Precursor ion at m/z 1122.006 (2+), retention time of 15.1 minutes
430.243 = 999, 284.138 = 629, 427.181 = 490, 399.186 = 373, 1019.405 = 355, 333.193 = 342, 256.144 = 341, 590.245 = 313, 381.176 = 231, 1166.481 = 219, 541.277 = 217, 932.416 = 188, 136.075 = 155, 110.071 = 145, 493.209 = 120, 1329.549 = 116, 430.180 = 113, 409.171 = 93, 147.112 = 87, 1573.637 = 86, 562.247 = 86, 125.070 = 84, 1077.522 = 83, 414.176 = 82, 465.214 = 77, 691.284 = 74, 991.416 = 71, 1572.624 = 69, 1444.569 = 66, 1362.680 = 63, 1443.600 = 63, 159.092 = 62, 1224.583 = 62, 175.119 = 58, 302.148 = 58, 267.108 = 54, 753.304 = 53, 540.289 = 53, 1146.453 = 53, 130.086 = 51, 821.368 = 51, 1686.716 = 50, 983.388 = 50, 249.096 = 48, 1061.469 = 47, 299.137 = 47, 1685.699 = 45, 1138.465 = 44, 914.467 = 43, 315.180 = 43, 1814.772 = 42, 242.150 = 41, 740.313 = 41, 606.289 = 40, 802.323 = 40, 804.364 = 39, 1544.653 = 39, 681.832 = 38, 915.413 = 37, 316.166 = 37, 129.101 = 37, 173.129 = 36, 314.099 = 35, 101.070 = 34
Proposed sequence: (pyro)-QDSIYYEHFYNELQPWK
Conf.: very strong
Other candidates: none in contention
Mods: cyclisation to pyroglutamate on the N-terminus | Elemental formula: C107H139N23O31 | Calculated mass: 2242.0007 Da | Bond coverage: 13 of 16 | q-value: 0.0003 | Residues whose order the peaks leave open: Q1-S3, E7-H8
Ion assignments: Imm-Q at 101.070, Imm-H at 110.071, y1-H2O at 129.101, y1-NH3 at 130.086, Imm-Y at 136.075, y1 at 147.112, Imm-W at 159.092, int. LQ at 242.150, int. EH-H2O at 249.096, int. PW-CO at 256.144, int. EH at 267.108, int. PW at 284.138, b3 at 314.099, y2-H2O at 315.180, y2-NH3 at 316.166, y2 at 333.193, a4 at 399.186, b4-H2O at 409.171, int. EHF at 414.176, b4 at 427.181, y3 at 430.243, y4-H2O at 540.289, y4-NH3 at 541.277, a5 at 562.247, b5 at 590.245, b6 at 753.304, y7 at 914.467, a8 at 991.416, b8 at 1019.405, y8 at 1077.522, b9 at 1166.481, y9 at 1224.583, b10 at 1329.549, b11 at 1443.600, b12 at 1572.624, b12 13C at 1573.637, b13 at 1685.699, b13 13C at 1686.716

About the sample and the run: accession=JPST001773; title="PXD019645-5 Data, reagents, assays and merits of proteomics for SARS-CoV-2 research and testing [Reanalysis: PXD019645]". Protein cleavage by trypsin. The experiment used Orbitrap Fusion Lumos as its mass spectrometer.